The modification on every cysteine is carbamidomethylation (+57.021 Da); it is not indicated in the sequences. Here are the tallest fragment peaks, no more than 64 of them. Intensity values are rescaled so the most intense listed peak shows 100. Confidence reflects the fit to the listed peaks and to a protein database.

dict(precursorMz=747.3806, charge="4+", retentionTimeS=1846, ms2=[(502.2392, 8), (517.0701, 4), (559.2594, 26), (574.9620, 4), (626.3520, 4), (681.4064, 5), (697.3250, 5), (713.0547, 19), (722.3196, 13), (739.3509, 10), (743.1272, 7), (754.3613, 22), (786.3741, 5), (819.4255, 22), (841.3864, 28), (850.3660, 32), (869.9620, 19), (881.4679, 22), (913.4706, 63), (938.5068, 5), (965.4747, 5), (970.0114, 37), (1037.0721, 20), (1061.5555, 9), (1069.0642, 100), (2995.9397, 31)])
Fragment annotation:
  819.4255 y14(2+)
  869.9620 y15(2+)
  913.4706 y16(2+)
  970.0114 y17(2+)
  1069.0642 y19(2+)
  713.0547 y19(3+)
  502.2392 b5
  559.2594 b6
  722.3196 b7
  850.3660 b8
  881.4679 y16-64(2+)
  1037.0721 y19-64(2+)
  786.3741 b8-64
  743.1272 precursor-17(4+)
Putative peptide: M[Oxidation]PSAVGYQPTLSTEM[Oxidation]GTLQERITSTKK
Assignment confidence: 90%
Theoretical neutral mass: 2985.4787 Da; Mass error: +4.9 ppm; Protein: ATP synthase subunit beta, chloroplastic (atpB, P19366); Species: Arabidopsis thaliana; Measured neutral mass: 2985.493 Da

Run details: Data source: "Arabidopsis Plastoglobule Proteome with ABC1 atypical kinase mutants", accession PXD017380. The sample is from Arabidopsis thaliana. Experimental condition: strain: Col-0; time: 2.5 weeks growth; medium: soil, 16 hour photoperiod. enzyme=trypsin. Acquisition was done on Q Exactive.